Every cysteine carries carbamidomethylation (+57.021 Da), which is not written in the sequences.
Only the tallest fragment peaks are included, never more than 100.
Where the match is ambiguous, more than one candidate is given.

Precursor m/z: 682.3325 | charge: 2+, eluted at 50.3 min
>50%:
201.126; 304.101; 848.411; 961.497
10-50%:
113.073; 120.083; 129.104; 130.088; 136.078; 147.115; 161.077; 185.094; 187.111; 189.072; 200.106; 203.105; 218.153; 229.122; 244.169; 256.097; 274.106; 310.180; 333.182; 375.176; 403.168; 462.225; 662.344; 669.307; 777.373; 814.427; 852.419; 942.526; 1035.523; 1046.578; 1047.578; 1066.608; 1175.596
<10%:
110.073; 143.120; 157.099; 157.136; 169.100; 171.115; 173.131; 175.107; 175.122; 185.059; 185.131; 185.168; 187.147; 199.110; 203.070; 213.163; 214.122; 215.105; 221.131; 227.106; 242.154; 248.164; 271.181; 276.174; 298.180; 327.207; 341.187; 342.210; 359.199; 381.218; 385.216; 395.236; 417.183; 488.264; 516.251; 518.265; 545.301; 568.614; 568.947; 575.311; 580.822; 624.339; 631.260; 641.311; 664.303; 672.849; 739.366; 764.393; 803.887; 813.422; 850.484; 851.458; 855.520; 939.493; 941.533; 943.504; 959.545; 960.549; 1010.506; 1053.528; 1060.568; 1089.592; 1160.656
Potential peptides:
* GMDVIADSIEDAK - 99%
Modified residues: none | Calculated monoisotopic mass: 1362.6337 Da | Backbone bonds with an ion: 11 of 12 | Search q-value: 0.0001 | Order not shown by the fragments: G1-M2
Annotated peaks: {"b3": 304.10, "y8": 848.41, "y9": 961.50, "y2-NH3": 201.13, "y1-H2O": 129.10, "a4": 375.18, "y1": 147.12, "b4": 403.17, "b2": 189.07, "y7": 777.37, "a2": 161.08, "y1-NH3": 130.09, "y6": 662.34, "y4": 462.23, "y3": 333.18, "y11": 1175.60, "y2": 218.15, "a5": 488.26, "y10": 1060.57, "b5": 516.25, "y5": 575.31}
Probable second peptide in the scan: DSAFKDVFAAYK (2+), giving b2 203.07, b3 274.11, y2 310.18, y3 381.22, b6 664.30, y7 813.42

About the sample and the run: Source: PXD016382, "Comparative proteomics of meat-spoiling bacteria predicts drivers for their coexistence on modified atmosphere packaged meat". The sample: material: bacterial cells; medium: meat simulation medium; time: exponential growth phase. Protease for the digest: trypsin. Spectra were recorded on Q Exactive HF-X using HCD fragmentation.